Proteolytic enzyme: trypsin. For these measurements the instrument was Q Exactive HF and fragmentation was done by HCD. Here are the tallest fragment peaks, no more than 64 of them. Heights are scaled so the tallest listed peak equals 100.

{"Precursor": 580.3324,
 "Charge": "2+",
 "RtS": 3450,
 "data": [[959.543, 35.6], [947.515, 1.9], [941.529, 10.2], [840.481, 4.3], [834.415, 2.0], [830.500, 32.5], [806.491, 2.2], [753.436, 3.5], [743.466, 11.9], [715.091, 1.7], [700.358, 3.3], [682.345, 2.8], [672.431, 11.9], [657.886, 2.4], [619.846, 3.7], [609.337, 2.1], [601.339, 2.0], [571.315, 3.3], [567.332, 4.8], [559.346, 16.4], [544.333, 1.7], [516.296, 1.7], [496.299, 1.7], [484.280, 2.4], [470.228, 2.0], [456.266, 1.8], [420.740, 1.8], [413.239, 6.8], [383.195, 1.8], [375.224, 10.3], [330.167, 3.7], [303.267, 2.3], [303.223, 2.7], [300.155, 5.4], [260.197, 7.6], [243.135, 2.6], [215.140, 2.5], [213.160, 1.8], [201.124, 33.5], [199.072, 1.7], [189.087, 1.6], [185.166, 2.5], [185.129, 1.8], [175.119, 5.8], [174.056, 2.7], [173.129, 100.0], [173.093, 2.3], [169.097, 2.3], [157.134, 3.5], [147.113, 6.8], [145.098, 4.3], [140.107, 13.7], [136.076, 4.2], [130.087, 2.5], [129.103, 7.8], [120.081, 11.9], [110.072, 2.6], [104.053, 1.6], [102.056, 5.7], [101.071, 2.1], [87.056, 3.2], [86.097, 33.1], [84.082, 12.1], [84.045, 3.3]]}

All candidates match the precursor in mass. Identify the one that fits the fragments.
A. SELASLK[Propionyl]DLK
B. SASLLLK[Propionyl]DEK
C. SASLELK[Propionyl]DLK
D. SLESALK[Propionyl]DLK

D = SLESALK[Propionyl]DLK. Matching the b and y ions to the spectrum gives 7 for A, 1 for B, 5 for C and 10 for D.

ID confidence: fairly high, 90%
Assigned peaks:
y_1 147.11
y_2 260.20
y_3 375.22
y_4 559.35
y_5 672.43
y_6 743.47
y_7 830.50
y_8 959.54
b_2 201.12
b_3 330.17
y_1-18 129.10
y_1-17 130.09
y_8-18 941.53
b_5-18 470.23
a_2 173.13
AL-28 internal 157.13
AL internal 185.13
LE-28 internal 215.14
LE internal 243.14
K[Propionyl]D internal 300.16
LK[Propionyl]D internal 413.24
ALK[Propionyl]D internal 484.28
imm. E-18 84.05
imm. K-17 84.08
imm. L/I 86.10
imm. E 102.06